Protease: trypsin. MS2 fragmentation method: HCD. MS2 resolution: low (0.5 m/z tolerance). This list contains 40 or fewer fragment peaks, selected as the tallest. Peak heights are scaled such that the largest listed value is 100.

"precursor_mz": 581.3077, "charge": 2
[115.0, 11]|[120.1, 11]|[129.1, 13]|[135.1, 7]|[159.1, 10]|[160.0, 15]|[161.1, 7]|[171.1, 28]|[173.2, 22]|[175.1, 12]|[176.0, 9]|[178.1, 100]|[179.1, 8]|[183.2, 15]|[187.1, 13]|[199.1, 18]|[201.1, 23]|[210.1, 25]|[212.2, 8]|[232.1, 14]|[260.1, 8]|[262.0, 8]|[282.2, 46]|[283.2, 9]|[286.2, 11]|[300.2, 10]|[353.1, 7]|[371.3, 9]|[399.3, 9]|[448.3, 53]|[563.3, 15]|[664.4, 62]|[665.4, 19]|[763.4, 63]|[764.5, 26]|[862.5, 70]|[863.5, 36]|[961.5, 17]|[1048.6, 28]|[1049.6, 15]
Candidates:
#1 ISVVVTDSEGR | very strong
Modified residues: none
Chemical formula: C48H84N14O19
Calculated mass: 1160.6037 Da
Precursor error: -2.5 ppm
Cleavages seen: 9 of 10
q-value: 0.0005
Stretches of unproven order: S8-E9
Explained peaks:
[115.0, 11] = n/a|[120.1, 11] = n/a|[129.1, 13] = n/a|[135.1, 7] = n/a|[159.1, 10] = n/a|[160.0, 15] = n/a|[161.1, 7] = n/a|[171.1, 28] = n/a|[173.2, 22] = a2|[175.1, 12] = y1|[176.0, 9] = n/a|[178.1, 100] = n/a|[179.1, 8] = n/a|[183.2, 15] = b2-H2O|[187.1, 13] = n/a|[199.1, 18] = n/a|[201.1, 23] = b2|[210.1, 25] = n/a|[212.2, 8] = n/a|[232.1, 14] = y2|[260.1, 8] = n/a|[262.0, 8] = n/a|[282.2, 46] = b3-H2O or y5++|[283.2, 9] = n/a|[286.2, 11] = n/a|[300.2, 10] = b3|[353.1, 7] = n/a|[371.3, 9] = a4|[399.3, 9] = b4|[448.3, 53] = y4|[563.3, 15] = y5|[664.4, 62] = y6|[665.4, 19] = y6 iso1|[763.4, 63] = y7|[764.5, 26] = y7 iso1|[862.5, 70] = y8|[863.5, 36] = y8 iso1|[961.5, 17] = y9|[1048.6, 28] = y10|[1049.6, 15] = y10 iso1